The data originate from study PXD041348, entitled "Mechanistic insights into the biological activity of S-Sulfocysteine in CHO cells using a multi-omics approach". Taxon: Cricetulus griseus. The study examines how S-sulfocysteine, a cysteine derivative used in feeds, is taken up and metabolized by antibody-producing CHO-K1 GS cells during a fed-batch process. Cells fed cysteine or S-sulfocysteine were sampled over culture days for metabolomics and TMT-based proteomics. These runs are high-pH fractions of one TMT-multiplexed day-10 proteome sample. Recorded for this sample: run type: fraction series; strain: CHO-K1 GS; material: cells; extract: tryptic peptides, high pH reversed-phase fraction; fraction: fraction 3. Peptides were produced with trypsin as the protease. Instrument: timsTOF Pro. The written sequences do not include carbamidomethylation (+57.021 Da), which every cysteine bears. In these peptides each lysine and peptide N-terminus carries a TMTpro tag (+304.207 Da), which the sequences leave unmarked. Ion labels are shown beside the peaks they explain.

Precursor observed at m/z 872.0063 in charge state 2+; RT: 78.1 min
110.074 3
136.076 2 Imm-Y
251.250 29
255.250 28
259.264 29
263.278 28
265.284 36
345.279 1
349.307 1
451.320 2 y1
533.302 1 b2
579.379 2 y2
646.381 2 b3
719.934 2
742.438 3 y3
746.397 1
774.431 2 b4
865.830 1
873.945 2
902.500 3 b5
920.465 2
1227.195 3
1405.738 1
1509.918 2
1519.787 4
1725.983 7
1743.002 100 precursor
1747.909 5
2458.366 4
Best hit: NNIQQVYQK
ID confidence: 90%
Alternatives: none
Modifications: only the fixed ones; Formula: C65[13C]14H129N17[15N]4O22; Matched intensity: 38%; Bond coverage: 7 of 8; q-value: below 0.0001; Precursor neutral mass: 1741.998 Da